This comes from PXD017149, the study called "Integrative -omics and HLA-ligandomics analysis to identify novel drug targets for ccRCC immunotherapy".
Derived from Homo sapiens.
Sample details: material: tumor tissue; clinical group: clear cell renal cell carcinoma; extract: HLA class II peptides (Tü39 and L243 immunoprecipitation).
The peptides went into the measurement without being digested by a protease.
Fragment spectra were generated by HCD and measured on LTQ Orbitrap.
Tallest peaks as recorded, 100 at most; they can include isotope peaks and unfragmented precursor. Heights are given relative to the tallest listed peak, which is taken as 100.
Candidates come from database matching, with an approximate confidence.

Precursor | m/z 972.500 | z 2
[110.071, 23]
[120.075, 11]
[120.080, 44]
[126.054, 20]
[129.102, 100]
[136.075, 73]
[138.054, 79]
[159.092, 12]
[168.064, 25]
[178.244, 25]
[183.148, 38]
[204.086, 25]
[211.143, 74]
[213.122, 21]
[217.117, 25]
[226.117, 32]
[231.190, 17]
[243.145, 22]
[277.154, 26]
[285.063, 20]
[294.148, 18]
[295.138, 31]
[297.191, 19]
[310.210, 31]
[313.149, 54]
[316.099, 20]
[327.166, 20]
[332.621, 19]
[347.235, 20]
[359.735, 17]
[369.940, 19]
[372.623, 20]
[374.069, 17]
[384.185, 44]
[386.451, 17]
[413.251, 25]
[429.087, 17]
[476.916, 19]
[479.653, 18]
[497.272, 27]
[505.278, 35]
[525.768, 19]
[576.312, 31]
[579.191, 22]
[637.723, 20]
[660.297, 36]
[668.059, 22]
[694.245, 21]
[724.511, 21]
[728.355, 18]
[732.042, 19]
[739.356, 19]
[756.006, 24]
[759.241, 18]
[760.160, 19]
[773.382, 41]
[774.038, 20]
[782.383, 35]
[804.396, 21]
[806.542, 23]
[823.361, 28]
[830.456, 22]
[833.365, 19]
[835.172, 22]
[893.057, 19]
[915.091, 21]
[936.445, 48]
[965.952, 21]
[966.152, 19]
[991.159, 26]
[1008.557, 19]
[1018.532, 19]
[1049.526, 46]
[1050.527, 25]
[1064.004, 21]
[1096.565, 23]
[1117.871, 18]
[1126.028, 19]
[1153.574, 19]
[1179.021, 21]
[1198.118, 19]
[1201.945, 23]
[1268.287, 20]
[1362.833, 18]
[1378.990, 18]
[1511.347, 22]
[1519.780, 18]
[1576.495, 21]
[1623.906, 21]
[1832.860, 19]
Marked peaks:
ion	m/z
imm. F	120.080
imm. Y	136.075
a2+	183.148
b2+	211.143
int PSQ-H2O	295.138
int PSQ	313.149
int PSQA	384.185
int NKGI	413.251
b5+	497.272
y5+	505.278
int PSQAFE	660.297
b7+	773.382
y7+	782.383
b8+	936.445
y9+	1008.557
b9+	1049.526
b9+ 13C	1050.527
Peptide call: LPSQAFEYILYNKGIMG (0.90)
PTMs: none
Monoisotopic mass: 1942.9863 Da
Intensity explained: 30%
Bond coverage: 7 of 16
Protein: Pro-cathepsin H (CTSH, P09668)
Organism: Homo sapiens
Measured neutral mass: 1942.985 Da
Order not fixed by the main ion series: L1-P2, S3-A5, F6-E7, Y11-N12, K13-G17